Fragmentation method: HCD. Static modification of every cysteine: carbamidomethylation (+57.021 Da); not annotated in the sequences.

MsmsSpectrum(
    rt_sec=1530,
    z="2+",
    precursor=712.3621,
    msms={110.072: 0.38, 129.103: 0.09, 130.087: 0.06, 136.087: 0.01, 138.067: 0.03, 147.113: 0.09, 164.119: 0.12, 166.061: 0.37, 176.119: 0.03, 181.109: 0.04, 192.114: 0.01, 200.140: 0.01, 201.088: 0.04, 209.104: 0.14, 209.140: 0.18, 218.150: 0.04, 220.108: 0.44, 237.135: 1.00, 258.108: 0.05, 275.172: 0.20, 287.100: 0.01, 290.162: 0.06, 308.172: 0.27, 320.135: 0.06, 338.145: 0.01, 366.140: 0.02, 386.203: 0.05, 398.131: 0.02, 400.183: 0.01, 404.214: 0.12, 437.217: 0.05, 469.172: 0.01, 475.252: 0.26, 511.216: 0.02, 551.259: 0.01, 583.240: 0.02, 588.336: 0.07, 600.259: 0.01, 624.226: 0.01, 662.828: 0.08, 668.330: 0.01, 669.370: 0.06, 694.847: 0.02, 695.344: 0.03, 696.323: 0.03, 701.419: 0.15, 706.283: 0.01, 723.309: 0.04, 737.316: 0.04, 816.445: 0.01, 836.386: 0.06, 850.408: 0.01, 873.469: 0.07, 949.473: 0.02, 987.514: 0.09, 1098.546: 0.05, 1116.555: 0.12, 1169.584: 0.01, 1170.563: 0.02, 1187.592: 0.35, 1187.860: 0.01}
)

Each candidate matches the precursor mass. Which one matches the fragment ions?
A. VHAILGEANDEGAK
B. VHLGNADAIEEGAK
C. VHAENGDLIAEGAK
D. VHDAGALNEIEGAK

C, which is VHAENGDLIAEGAK. How many b and y ions does each candidate match? 9 for A, 7 for B, 20 for C and 9 for D.

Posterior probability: 99%
Peaks accounted for: H immonium 110.072, y1-H2O 129.103, y1-NH3 130.087, y1 147.113, internal-HA-CO 181.109, y2-H2O 200.140, internal-AE 201.088, internal-HA 209.104, a2 209.140, y2 218.150, b2 237.135, internal-AEG 258.108, y3 275.172, internal-NGD 287.100, b3-H2O 290.162, b3 308.172, internal-HAE-H2O 320.135, internal-HAE 338.145, y4-H2O 386.203, internal-NGDL 400.183, y4 404.214, b4 437.217, y5 475.252, b5 551.259, y6 588.336, y13²⁺ 662.828, y7 701.419, b7-NH3 706.283, b7 723.309, y8 816.445, b8 836.386, y9 873.469, b9 949.473, y10 987.514, y11-H2O 1098.546, y11 1116.555, y12-H2O 1169.584, y12-NH3 1170.563, y12 1187.592